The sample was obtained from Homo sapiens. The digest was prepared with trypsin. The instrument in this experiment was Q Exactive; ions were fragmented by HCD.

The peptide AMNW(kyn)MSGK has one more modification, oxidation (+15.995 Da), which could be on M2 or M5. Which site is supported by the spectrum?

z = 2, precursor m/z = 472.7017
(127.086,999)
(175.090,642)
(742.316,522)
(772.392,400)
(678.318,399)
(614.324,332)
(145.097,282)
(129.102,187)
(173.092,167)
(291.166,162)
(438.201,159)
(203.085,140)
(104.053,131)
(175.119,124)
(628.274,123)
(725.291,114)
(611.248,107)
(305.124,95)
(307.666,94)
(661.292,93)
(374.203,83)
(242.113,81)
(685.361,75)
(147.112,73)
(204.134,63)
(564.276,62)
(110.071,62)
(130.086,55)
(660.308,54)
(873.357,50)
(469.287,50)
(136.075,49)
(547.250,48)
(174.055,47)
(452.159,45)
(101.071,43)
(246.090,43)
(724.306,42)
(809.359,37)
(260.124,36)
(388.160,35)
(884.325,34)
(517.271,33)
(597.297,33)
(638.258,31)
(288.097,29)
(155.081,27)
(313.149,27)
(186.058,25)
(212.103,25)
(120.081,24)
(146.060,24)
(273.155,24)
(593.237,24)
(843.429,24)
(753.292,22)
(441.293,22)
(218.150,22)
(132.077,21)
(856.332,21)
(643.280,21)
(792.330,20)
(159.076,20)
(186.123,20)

The residue carrying it is M5: AMNW(kyn)M(ox)SGK. b2 at 203.085, y4 at 438.201 and y6 at 742.316 can be explained by M5 but not by M2.

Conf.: 90%
Ions assigned: y1 +K 147.112; y2 +G 204.134; y3 +S 291.166; y4 +M(ox) 438.201; y5 +W(kyn) 628.274; y6 +N 742.316; y7 +M 873.357; b2 +AM 203.085; y1-H2O 129.102; y1-NH3 130.086; y2-H2O 186.123; y3-H2O 273.155; y4-CH4SO 374.203; y5-CH4SO 564.276; y5-NH3 611.248; y6-CH4SO 678.318; y6-H2O 724.306; y6-NH3 725.291; y7-CH4SO 809.359; y7-NH3 856.332; a2 175.090; int(NW(kyn)M(ox)) 452.159; imm(M) 104.053